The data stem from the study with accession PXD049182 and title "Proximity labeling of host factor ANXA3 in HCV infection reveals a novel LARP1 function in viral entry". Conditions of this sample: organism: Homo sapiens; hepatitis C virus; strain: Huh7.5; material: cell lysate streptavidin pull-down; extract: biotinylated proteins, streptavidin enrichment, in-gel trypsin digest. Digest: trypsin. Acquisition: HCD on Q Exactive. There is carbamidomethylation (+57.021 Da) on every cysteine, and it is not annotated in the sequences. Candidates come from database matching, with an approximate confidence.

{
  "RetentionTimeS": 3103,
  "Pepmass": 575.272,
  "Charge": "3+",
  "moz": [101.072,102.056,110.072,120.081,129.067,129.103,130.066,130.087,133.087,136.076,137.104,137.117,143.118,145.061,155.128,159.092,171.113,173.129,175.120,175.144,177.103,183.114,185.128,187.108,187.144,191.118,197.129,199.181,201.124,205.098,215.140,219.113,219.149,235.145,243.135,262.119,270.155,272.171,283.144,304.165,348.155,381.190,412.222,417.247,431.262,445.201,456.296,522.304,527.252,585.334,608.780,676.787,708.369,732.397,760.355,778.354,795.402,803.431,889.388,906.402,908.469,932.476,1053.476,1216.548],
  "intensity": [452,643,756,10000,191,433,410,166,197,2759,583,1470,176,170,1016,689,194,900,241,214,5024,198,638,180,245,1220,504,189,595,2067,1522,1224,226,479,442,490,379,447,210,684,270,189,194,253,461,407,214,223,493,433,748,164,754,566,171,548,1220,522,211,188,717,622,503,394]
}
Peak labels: [(155.128, "y1 +K(+8)"), (270.155, "y2 +D"), (412.222, "y4 +AA"), (527.252, "y5 +D"), (778.354, "y7 +NH"), (906.402, "y8 +Q"), (1053.476, "y9 +F"), (1216.548, "y10 +Y"), (608.780, "y10 2+"), (760.355, "y13 2+ +GFV"), (205.098, "b2 +GF"), (262.119, "b3 +G"), (137.117, "y1-H2O"), (889.388, "y8-NH3"), (445.201, "y8-NH3 2+"), (177.103, "a2"), (304.165, "internal GFV"), (101.072, "Q immonium"), (110.072, "H immonium"), (120.081, "F immonium"), (136.076, "Y immonium")]
Peptide matches: {"GFGFVYFQNHDAADK(+8)": 0.99}
Chemical formula: C74[13C]6H106N18[15N]2O23
Calculated mass: 1722.7882 Da
Share of listed intensity explained: 59%
Cleavages seen: 10 of 14
Residues whose order the peaks leave open: G1-F2, F4-V5, N9-H10